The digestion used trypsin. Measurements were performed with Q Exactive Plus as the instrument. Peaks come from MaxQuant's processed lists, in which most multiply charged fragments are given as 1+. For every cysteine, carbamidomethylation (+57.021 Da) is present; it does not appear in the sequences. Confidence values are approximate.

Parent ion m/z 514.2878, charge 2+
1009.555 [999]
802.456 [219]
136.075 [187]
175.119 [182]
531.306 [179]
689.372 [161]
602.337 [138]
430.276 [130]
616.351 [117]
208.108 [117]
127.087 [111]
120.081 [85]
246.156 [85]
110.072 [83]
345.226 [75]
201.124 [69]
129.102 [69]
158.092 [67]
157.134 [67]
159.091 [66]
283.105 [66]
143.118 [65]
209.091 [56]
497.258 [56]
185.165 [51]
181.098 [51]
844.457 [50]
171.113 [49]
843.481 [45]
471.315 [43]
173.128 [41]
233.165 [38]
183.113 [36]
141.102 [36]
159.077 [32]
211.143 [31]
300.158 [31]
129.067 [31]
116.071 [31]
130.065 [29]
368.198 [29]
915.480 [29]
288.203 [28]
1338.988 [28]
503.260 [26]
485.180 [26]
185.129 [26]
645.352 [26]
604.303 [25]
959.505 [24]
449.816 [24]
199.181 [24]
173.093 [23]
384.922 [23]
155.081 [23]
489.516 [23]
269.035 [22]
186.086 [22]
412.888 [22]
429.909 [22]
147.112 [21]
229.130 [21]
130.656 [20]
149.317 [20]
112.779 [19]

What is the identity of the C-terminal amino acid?
Arginine [R].

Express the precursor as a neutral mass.
1026.561 Da, i.e. (m/z − 1.00728) × 2.

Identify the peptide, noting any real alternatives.
  QPLSAWVAR (99%)

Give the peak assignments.
158.092 = y1-NH3, 159.091 = immonium W, 175.119 = y1, 208.108 = b2-H2O, 209.091 = b2-NH3, 229.130 = y2-NH3, 246.156 = y2, 345.226 = y3, 531.306 = y4, 602.337 = y5, 689.372 = y6, 802.456 = y7

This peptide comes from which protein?
Lytic murein transglycosylase (CAZ10_07170, A0A140SDF5), residues 251 to 259; it is shared, with other genes numbering 7.

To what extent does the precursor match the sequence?
Error 0.0 ppm vs. calculated m/z 514.2878.